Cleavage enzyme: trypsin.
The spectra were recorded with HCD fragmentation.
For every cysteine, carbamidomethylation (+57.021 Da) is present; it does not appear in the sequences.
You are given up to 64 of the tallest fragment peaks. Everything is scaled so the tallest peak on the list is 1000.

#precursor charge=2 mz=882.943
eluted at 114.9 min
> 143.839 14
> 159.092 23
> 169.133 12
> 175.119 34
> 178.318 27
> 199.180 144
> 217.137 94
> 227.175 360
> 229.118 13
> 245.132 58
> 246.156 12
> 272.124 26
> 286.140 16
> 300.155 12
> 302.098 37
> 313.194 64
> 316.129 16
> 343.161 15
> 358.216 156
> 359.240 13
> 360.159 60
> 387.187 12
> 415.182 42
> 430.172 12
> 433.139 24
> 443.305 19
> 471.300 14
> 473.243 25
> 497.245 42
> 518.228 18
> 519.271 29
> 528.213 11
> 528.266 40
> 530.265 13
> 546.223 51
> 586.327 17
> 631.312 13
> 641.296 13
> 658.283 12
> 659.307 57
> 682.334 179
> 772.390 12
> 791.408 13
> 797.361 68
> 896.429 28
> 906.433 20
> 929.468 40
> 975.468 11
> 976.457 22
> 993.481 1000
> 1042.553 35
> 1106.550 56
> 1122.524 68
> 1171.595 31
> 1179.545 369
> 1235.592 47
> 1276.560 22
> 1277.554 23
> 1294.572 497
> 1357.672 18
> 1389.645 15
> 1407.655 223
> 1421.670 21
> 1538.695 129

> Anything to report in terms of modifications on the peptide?
The answer is no.

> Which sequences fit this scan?
- ILMIDGEPVDYCLAR	90%

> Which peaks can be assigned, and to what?
175.119: y(1), 246.156: y(2), 359.240: y(3), 519.271: y(4), 682.334: y(5), 797.361: y(6), 896.429: y(7), 993.481: y(8), 497.245: y(8)++, 1122.524: y(9), 1179.545: y(10), 1294.572: y(11), 1407.655: y(12), 1538.695: y(13), 227.175: b(2), 358.216: b(3), 471.300: b(4), 586.327: b(5), 772.390: b(7), 975.468: y(8)-H2O, 976.457: y(8)-NH3, 1276.560: y(11)-H2O, 1277.554: y(11)-NH3, 1389.645: y(12)-H2O, 199.180: a(2), 443.305: a(4), 217.137: internal LM-CO, 229.118: internal ID, 245.132: internal LM, 286.140: internal IDG, 302.098: internal DGE, 360.159: internal MID, 415.182: internal IDGE, 473.243: internal LMID

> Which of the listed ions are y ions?
y1, y2, y3, y4, y5, y6, y7, y8, y9, y10, y11, y12 and y13.

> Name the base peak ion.
The peak at m/z 993.481 is the ion y(8), which here means the last 8 residues (PVDYCLAR), charge 1+.